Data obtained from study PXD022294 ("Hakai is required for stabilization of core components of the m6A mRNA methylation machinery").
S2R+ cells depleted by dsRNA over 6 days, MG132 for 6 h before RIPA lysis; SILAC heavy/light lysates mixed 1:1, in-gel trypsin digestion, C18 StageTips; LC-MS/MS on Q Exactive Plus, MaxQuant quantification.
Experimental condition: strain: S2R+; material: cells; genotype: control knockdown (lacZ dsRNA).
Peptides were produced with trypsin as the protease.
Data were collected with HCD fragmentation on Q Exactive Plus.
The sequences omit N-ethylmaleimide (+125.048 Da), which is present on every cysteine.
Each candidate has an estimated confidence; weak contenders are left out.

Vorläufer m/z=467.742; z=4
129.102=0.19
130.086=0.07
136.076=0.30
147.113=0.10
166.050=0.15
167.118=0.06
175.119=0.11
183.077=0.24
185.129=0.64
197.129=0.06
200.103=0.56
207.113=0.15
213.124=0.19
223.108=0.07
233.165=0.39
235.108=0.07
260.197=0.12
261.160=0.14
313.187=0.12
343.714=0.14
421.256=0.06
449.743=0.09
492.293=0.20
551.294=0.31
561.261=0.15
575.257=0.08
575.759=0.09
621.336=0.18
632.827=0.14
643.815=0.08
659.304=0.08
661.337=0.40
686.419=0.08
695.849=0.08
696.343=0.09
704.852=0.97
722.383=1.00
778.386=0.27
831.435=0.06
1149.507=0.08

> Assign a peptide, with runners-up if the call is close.
AQLFSGYNRPYSSHLK [near certain]

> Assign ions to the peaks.
147.113: y1; 260.197: y2; 831.435: y7; 551.294: y9(2+); 632.827: y10(2+); 661.337: y11(2+); 704.852: y12(2+); 778.386: y13(2+); 200.103: b2; 313.187: b3; 129.102: y1-H2O; 130.086: y1-NH3; 695.849: y12-H2O(2+); 696.343: y12-NH3(2+); 183.077: b2-NH3; 207.113: int(FS-CO); 233.165: int(LF-CO); 235.108: int(FS); 261.160: int(LF); 136.076: immonium Y

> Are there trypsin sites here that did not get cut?
No, none.

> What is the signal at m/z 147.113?
At m/z 147.113 the ion is y1, which denotes the last residue (K), charge 1+.

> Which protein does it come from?
Nuclear pore complex protein Nup160 homolog (Nup160, Q9VKJ3), residues 750 to 765.

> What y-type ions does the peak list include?
y1, y2, y7, y9, y10, y11, y12 and y13.